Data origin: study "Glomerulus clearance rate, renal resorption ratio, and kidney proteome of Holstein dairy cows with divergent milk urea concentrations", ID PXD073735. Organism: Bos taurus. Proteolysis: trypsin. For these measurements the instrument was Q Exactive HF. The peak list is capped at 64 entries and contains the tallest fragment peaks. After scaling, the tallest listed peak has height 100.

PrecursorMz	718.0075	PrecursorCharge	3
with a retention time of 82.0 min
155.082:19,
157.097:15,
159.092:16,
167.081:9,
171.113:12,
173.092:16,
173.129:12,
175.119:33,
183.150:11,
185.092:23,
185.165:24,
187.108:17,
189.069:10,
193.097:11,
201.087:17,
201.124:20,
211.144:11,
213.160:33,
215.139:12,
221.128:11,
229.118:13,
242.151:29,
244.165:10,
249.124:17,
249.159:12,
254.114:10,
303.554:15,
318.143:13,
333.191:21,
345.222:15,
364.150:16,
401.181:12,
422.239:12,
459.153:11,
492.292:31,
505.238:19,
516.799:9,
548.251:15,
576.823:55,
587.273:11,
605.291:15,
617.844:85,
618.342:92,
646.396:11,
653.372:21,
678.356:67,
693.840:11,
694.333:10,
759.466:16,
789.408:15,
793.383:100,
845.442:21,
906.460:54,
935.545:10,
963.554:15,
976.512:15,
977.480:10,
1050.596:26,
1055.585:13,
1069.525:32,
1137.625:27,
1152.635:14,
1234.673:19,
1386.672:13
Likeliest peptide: GMFTSIEPGYYLDGEFGIR
Estimated confidence: confident
Not ruled out: none close
PTMs: none
Precursor error: +1.1 ppm
Explained intensity: 27%
Bonds covered: 9 of 18
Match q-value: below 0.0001
From protein: Xaa-Pro aminopeptidase 2 (XPNPEP2, E1B735)
Position in protein: 548-566
Taxon: Bos taurus
Residues the ladder does not order: G1-M2, F3-E7, P8-Y10, G14-E15, G17-I18
Peak assignments: 175.119 -> y1, 189.069 -> b2, 318.143 -> int(PGY), 345.222 -> y3, 492.292 -> y4, 678.356 -> y6, 693.840 -> y12++, 793.383 -> y7, 906.460 -> y8, 1069.525 -> y9, 1386.672 -> y12